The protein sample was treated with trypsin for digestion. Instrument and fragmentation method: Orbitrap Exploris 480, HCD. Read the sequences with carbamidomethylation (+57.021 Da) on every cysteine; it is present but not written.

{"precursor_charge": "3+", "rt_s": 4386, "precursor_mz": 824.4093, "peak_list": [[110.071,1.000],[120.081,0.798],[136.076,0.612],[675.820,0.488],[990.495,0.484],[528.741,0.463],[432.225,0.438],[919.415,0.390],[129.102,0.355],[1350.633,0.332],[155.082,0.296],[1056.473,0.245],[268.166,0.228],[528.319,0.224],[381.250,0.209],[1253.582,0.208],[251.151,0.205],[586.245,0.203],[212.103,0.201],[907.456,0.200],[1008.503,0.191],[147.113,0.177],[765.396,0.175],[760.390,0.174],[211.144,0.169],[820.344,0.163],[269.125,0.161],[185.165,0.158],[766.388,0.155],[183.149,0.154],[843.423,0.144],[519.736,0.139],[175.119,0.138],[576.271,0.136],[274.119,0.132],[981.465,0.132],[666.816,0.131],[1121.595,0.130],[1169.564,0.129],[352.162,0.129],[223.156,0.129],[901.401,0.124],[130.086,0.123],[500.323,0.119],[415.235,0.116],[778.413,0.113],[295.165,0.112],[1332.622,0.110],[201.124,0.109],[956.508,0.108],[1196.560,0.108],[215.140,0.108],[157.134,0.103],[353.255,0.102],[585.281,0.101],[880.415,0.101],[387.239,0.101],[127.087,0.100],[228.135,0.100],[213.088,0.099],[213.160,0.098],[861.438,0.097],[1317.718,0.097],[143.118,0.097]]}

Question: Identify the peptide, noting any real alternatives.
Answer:
- FPGLISYETLPGGGTTDYAVHIY 99%

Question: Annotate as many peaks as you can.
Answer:
295.165	y2
432.225	y3
765.396	y6
880.415	y7
981.465	y8
1196.560	y11
1253.582	y12
1350.633	y13
675.820	y13²⁺
415.235	b4
528.319	b5
778.413	b7
907.456	b8
1008.503	b9
1121.595	b10
1332.622	y13-H2O
666.816	y13-H2O²⁺
990.495	b9-H2O
387.239	a4
500.323	a5
127.087	internal-PG-CO
155.082	internal-PG
183.149	internal-LP-CO
201.124	internal-IS
211.144	internal-LP
212.103	internal-PGG
215.140	internal-TL
223.156	internal-HI-CO
251.151	internal-HI
268.166	internal-PGL
269.125	internal-PGGG
381.250	internal-PGLI
110.071	imm H
120.081	imm F
136.076	imm Y

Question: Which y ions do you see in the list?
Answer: y2, y3, y6, y7, y8, y11, y12 and y13.

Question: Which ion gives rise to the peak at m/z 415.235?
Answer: For m/z 415.235, the assignment is b4: the first 4 residues (FPGL), charge 1+.

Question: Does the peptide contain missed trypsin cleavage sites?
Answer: No.

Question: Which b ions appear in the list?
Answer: b4, b5, b7, b8, b9 and b10.